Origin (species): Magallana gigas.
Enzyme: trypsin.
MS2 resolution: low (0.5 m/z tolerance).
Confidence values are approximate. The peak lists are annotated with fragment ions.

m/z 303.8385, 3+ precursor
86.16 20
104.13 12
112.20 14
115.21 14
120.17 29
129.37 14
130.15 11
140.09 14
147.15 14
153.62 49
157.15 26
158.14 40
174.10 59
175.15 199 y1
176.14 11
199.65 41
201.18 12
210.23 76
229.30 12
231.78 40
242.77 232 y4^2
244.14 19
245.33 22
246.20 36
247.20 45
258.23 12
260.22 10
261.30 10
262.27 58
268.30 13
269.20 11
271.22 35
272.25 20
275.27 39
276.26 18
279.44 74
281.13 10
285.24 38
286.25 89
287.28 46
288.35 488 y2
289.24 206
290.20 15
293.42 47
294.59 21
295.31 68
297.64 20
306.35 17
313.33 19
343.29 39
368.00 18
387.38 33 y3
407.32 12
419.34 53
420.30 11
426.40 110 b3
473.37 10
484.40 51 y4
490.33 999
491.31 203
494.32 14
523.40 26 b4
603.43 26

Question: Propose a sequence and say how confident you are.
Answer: FMFPVLR
Confidence: 0.98
Lower-ranked matches: n/a